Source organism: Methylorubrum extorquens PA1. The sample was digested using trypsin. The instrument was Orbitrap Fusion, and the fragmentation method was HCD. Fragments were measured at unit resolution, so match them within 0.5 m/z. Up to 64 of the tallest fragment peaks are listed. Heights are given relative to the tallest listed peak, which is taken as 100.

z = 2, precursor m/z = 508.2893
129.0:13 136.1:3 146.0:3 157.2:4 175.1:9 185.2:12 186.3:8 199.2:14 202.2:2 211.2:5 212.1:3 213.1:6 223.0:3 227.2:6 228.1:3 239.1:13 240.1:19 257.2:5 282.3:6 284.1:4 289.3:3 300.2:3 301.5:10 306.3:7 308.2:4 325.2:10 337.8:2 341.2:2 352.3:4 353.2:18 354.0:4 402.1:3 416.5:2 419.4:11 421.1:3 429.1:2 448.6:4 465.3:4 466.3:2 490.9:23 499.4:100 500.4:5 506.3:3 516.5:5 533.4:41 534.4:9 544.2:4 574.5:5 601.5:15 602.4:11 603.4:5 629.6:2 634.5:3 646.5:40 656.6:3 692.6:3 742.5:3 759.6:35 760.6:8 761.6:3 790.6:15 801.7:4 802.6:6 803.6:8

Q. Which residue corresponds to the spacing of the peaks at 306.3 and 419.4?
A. The step is 113.1; leucine or isoleucine (L/I) has residue mass 113.1 and matches it.

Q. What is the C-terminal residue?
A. That is arginine (R).

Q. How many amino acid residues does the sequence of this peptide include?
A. 8 residues in total.

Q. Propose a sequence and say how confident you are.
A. QQILNLMR
Confidence: 0.99

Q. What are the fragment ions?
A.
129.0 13 ?
136.1 3 ?
146.0 3 ?
157.2 4 y1-18
175.1 9 y1
185.2 12 ?
186.3 8 ?
199.2 14 ?
202.2 2 ?
211.2 5 ?
212.1 3 ?
213.1 6 ?
223.0 3 ?
227.2 6 ?
228.1 3 ?
239.1 13 b2-18
240.1 19 b2-17
257.2 5 b2
282.3 6 ?
284.1 4 ?
289.3 3 y2-17
300.2 3 ?
301.5 10 ?
306.3 7 y2
308.2 4 ?
325.2 10 ?
337.8 2 ?
341.2 2 ?
352.3 4 b3-18
353.2 18 b3-17
354.0 4 b3-17 isotope
402.1 3 ?
416.5 2 ?
419.4 11 y3
421.1 3 ?
429.1 2 ?
448.6 4 ?
465.3 4 b4-18
466.3 2 ?
490.9 23 ?
499.4 100 p-18(2+)
500.4 5 ?
506.3 3 ?
516.5 5 y4-17
533.4 41 y4
534.4 9 y4 isotope
544.2 4 ?
574.5 5 ?
601.5 15 ?
602.4 11 ?
603.4 5 ?
629.6 2 ?
634.5 3 ?
646.5 40 y5
656.6 3 ?
692.6 3 b6-18
742.5 3 ?
759.6 35 y6
760.6 8 y6 isotope
761.6 3 ?
790.6 15 ?
801.7 4 ?
802.6 6 ?
803.6 8 ?